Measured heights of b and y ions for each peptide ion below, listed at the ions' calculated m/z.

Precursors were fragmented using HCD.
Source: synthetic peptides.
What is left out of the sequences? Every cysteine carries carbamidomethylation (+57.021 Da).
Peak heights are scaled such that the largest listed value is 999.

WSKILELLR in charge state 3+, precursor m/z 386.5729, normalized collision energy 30
530.330 | 999 y(4)
643.414 | 929 y(5)
756.498 | 909 y(6)
401.287 | 789 y(3)
175.119 | 519 y(1)
288.203 | 450 y(2)
486.316 | 110 y(8)++
442.800 | 70 y(7)++
515.298 | 60 b(4)
402.214 | 30 b(3)
201.147 | 20 y(3)++
274.119 | 20 b(2)
378.753 | 10 y(6)++

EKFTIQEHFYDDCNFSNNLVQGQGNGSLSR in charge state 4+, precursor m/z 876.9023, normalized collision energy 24
1003.492 | 999 y(10)
875.433 | 779 y(9)
876.446 | 669 b(7)
690.353 | 460 y(7)
801.683 | 420 b(19)+++
1145.479 | 410 b(18)++
763.988 | 400 b(18)+++
1102.560 | 370 y(11)
1202.021 | 330 b(19)++
502.249 | 210 y(10)++
987.920 | 200 b(15)++
1251.555 | 200 b(20)++
914.386 | 150 b(14)++
519.289 | 130 y(5)
818.411 | 120 y(8)
1088.458 | 120 b(17)++
262.151 | 100 y(2)
551.784 | 100 y(11)++
1031.436 | 90 b(16)++
633.331 | 80 y(6)
375.235 | 70 y(3)
857.364 | 70 b(13)++
175.119 | 50 y(1)
438.220 | 50 y(9)++
777.349 | 50 b(12)++
834.706 | 50 b(20)+++
896.399 | 40 b(22)+++
1215.644 | 40 y(12)
1315.584 | 40 b(21)++
409.709 | 30 y(8)++
462.267 | 30 y(4)
658.949 | 30 b(15)+++
719.836 | 30 b(11)++
725.974 | 30 b(17)+++
839.419 | 30 y(16)++
1000.449 | 30 y(26)+++
258.145 | 20 b(2)
405.213 | 20 b(3)
662.322 | 20 b(10)++

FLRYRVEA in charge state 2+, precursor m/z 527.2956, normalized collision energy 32
482.772 | 999 b(7)++
368.716 | 876 b(5)++
637.330 | 860 y(5)
474.267 | 446 y(4)
417.261 | 246 b(3)
261.160 | 184 b(2)
397.219 | 184 y(6)++
453.761 | 169 y(7)++
418.250 | 154 b(6)++
219.098 | 108 y(2)

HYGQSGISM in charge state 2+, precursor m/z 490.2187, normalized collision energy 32
237.090 | 999 y(2)
150.058 | 819 y(1)
630.263 | 659 b(6)
743.347 | 529 b(7)
301.130 | 270 b(2)
830.379 | 130 b(8)
486.210 | 100 b(4)
415.693 | 80 b(8)++
573.242 | 70 b(5)
407.196 | 60 y(4)

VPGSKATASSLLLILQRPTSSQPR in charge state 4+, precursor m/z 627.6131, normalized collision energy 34
698.407 | 999 y(12)++
641.865 | 909 y(11)++
585.323 | 639 y(10)++
754.949 | 519 y(13)++
528.781 | 200 y(9)++
772.395 | 110 y(7)
999.547 | 100 b(11)
886.463 | 90 b(10)
803.459 | 70 y(23)+++
811.491 | 70 y(14)++
500.277 | 60 b(11)++
898.523 | 50 y(16)++
984.565 | 50 y(18)++
1112.631 | 50 b(12)
464.752 | 40 y(8)++
556.819 | 40 b(12)++
855.007 | 40 y(15)++
1020.084 | 40 y(19)++
175.119 | 30 y(1)
197.128 | 30 b(2)
272.172 | 30 y(2)
443.735 | 30 b(10)++
712.399 | 30 b(8)
934.042 | 30 y(17)++
428.246 | 20 y(11)+++
641.362 | 20 b(7)
799.431 | 20 b(9)
469.277 | 10 b(5)
540.314 | 10 b(6)
574.294 | 10 y(5)
675.342 | 10 y(6)
771.108 | 10 y(22)+++

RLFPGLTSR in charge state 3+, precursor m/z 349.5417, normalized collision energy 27
417.261 | 999 b(3)
571.335 | 919 b(5)
363.199 | 869 y(3)
533.304 | 529 y(5)
476.283 | 270 y(4)
270.192 | 240 b(2)
175.119 | 210 y(1)
262.151 | 190 y(2)
315.682 | 140 y(6)++
630.357 | 80 y(6)
684.419 | 70 b(6)
182.103 | 40 y(3)++
238.645 | 20 y(4)++
286.171 | 20 b(5)++